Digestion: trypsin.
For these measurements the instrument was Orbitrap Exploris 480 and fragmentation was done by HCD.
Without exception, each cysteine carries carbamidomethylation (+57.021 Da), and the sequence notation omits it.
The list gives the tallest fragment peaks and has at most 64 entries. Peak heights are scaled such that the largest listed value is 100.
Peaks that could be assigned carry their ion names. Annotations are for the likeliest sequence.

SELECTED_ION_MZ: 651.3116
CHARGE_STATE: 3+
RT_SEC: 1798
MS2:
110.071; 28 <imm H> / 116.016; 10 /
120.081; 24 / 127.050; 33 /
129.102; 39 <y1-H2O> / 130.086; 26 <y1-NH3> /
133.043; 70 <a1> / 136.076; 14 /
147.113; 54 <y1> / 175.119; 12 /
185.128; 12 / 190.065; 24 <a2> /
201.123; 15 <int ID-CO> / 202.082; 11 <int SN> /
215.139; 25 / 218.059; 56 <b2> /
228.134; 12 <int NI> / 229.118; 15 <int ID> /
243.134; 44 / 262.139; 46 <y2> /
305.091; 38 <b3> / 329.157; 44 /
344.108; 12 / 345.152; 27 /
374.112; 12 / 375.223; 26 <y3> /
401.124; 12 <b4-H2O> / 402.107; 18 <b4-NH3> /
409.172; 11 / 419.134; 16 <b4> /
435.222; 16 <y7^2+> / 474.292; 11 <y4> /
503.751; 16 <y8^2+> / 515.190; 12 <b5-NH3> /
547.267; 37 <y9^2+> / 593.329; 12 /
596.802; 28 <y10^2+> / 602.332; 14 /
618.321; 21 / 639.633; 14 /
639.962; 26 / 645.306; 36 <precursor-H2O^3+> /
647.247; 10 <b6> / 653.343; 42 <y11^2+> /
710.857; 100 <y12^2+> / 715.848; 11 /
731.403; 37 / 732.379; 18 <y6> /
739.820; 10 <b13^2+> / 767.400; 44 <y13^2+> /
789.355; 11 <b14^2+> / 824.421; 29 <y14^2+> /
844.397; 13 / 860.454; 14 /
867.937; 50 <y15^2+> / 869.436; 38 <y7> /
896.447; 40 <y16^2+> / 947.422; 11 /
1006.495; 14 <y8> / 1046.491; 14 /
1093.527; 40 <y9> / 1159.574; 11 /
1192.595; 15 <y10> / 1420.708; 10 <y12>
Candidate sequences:
  CGSNIDLVSHHEEVLDK (very high, 99%)
PTMs: only the fixed ones | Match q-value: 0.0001 | Measured neutral mass: 1950.913 Da | Order not fixed by the main ion series: none